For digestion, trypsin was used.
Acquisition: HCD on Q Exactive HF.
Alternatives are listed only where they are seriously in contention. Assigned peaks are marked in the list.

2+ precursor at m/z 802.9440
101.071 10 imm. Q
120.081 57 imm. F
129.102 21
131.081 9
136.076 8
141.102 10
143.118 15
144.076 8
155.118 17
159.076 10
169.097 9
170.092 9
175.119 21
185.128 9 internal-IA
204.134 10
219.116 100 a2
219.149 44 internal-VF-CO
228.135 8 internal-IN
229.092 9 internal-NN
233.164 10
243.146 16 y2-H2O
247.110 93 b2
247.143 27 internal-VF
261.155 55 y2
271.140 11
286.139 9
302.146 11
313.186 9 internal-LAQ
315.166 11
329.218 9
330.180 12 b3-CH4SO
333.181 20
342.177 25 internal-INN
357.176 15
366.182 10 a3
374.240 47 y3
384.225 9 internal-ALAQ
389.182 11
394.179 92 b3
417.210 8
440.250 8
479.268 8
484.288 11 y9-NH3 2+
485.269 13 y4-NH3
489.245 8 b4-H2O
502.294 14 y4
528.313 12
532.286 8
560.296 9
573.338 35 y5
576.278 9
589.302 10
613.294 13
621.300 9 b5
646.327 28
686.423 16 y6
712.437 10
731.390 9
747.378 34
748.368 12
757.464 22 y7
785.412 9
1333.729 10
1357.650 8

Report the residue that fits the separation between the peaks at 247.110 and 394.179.
Gap of 147.069 observed, consistent with residue mass 147.068 for phenylalanine (F).

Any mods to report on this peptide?
Yes: oxidation on M1.

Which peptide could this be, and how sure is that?
M[Oxidation]VFINNIALAQIKN
ID confidence: 99%

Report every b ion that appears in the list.
b2, b3 and b5.

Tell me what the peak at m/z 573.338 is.
Ion y5 is the peak at m/z 573.338: the last 5 residues (AQIKN), charge 1+.